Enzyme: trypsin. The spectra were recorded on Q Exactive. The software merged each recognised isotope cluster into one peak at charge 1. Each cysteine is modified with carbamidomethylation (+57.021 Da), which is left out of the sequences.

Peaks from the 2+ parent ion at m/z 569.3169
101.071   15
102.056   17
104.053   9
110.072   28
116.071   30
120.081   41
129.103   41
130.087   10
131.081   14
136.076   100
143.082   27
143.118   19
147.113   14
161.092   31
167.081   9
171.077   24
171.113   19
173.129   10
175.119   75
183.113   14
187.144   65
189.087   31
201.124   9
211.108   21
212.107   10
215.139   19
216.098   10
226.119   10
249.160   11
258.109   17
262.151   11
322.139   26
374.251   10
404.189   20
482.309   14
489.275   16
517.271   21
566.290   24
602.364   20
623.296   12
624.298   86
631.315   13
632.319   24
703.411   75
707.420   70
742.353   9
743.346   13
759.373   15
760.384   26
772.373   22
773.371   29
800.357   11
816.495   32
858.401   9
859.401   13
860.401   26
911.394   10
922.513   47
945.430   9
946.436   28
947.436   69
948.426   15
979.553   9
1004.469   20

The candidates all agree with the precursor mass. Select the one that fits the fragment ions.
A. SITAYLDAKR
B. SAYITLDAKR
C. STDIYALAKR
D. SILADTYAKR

(B)

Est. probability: 99%
Fragment annotation: 131.08 = a2; 136.08 = immonium Y; 175.12 = y1; 322.14 = b3; 374.25 = y3; 489.28 = y4; 602.36 = y5; 703.41 = y6; 816.50 = y7; 979.55 = y8